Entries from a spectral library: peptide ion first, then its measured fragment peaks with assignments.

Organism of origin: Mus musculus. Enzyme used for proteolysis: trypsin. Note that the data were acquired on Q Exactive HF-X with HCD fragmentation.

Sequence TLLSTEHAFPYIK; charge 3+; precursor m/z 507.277
110.0718 : 8 imm(H)
120.0809 : 21 imm(F)
129.1023 : 30 y1-H2O
130.0863 : 16 y1-NH3
136.0758 : 10 imm(Y)
143.1178 : 11
147.1125 : 31 y1
167.0556 : 7
173.1292 : 9
187.1440 : 100 a2
199.1806 : 25 int LL-CO
204.1344 : 9
215.1383 : 23 b2
227.1764 : 6 int LL
244.1651 : 7
260.1967 : 12 y2
267.1144 : 6
291.1660 : 10
301.0596 : 13
302.8234 : 13
363.0228 : 5
419.0379 : 8
420.9920 : 12
438.2416 : 10 y7++
520.3109 : 15 y4
553.2883 : 6 y9++
596.8005 : 11 y10++
639.3065 : 8
647.3257 : 30
653.3483 : 17 y11++
667.3851 : 6 y5
673.2944 : 5
703.8657 : 25
738.4194 : 9 y6
773.3775 : 6
786.3774 : 12
875.4744 : 9 y7
886.4523 : 5
987.5151 : 5
1046.4915 : 5
ID confidence: very high, 99%

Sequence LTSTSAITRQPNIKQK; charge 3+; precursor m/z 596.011
129.1021 : 91 y1-H2O
130.0862 : 15 y1-NH3
142.1228 : 18
143.1176 : 63
147.1125 : 27 y1
152.1063 : 11
169.1329 : 8
171.1125 : 43
187.1438 : 39 a2
197.1281 : 15 b2-H2O
215.1387 : 33 b2
242.1492 : 21
243.1319 : 10
257.1599 : 9 y2-H2O
258.1445 : 12 y2-NH3
275.1710 : 10 y2
275.2070 : 9
357.0674 : 11
482.1605 : 9
515.6394 : 8
539.3195 : 33
572.3420 : 13
613.3733 : 13 y10++
614.8348 : 11
648.8901 : 10 y11++
692.4104 : 28 y12++
693.9312 : 9
713.3929 : 9
737.4390 : 32
742.9291 : 20 y13++
772.9561 : 33
777.9308 : 10 y14-NH3++
786.4454 : 89 y14++
808.4774 : 100
836.9711 : 39 y15++
939.4326 : 8
948.4276 : 15
1169.6143 : 9
1297.7214 : 9
1341.7203 : 7
ID confidence: very high, 99%

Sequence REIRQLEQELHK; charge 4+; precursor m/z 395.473
110.0716 : 7 imm(H)
117.0912 : 4
126.0551 : 5
129.1022 : 7 y1-H2O
130.0862 : 4 y1-NH3
136.0751 : 6
147.1129 : 5 y1
185.1644 : 10
187.0219 : 16
193.1434 : 7
204.0485 : 100
206.0436 : 12
216.8456 : 7
221.9610 : 3
249.1602 : 4
251.1509 : 4
266.1610 : 4 b6+++
278.1707 : 5 b4++
284.1727 : 4 y2
297.8562 : 3
328.2036 : 6
330.2069 : 5
342.1999 : 14 b5++
362.5575 : 6
384.7449 : 10
397.7537 : 3
398.7422 : 11 b6++
446.2792 : 11
449.2649 : 5
463.2658 : 13 b7++
471.7755 : 5
472.7920 : 7
494.8045 : 19
513.3571 : 6
527.2966 : 4 b8++
528.3087 : 3
543.3307 : 8
579.3608 : 24
591.8167 : 3 b9++
692.4430 : 15
ID confidence: very high, 99%